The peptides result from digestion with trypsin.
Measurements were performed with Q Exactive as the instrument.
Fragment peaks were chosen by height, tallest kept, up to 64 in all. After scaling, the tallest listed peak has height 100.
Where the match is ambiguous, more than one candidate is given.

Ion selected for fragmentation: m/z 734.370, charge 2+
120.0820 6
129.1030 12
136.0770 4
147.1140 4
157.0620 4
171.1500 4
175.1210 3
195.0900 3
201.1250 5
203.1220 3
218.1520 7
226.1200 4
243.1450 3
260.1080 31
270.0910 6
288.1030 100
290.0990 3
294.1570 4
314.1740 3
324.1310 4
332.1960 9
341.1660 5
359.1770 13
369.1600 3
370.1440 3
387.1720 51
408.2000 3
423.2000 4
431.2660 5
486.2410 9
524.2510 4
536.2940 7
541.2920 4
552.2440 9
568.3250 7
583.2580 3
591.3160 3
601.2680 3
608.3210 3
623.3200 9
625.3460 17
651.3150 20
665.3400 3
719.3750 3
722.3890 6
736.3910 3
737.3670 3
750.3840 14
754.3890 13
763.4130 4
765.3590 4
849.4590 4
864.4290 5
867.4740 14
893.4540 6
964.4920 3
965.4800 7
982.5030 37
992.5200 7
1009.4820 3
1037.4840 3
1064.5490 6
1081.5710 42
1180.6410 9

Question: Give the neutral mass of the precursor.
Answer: 1466.725 Da; that is (m/z − 1.00728) times 2.

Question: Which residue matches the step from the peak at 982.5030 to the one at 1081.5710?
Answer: Gap of 99.0680 observed, consistent with residue mass 99.0684 for valine (V).

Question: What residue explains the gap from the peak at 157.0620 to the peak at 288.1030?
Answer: The distance between the peaks is 131.0410, which fits the residue mass of methionine (M), 131.0405.

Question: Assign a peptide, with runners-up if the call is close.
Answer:
1) [Formyl]-QMVVDIEGHVNKA (confidence 90%)

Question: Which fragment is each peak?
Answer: 218.1520 y_2+, 332.1960 y_3+, 431.2660 y_4+, 568.3250 y_5+, 625.3460 y_6+, 754.3890 y_7+, 867.4740 y_8+, 982.5030 y_9+, 1081.5710 y_10+, 541.2920 y_10++, 1180.6410 y_11+, 157.0620 b_1+, 288.1030 b_2+, 387.1720 b_3+, 486.2410 b_4+, 601.2680 b_5+, 1037.4840 b_9+, 201.1250 y_2-NH3+, 608.3210 y_6-NH3+, 737.3670 y_7-NH3+, 849.4590 y_8-H2O+, 964.4920 y_9-H2O+, 965.4800 y_9-NH3+, 1064.5490 y_10-NH3+, 270.0910 b_2-H2O+, 369.1600 b_3-H2O+, 370.1440 b_3-NH3+, 583.2580 b_5-H2O+, 260.1080 a_2+, 359.1770 a_3+, 1009.4820 a_9+, 195.0900 GH internal, 243.1450 NK internal, 294.1570 GHV internal, 314.1740 VVD internal, 324.1310 EGH internal, 408.2000 GHVN internal, 423.2000 EGHV internal

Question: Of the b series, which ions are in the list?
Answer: b1, b2, b3, b4, b5 and b9.

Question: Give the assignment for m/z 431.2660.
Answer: Ion y_4+ is the peak at m/z 431.2660: the last 4 residues (VNKA), charge 1+.

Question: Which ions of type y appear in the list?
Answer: y2, y3, y4, y5, y6, y7, y8, y9, y10 and y11.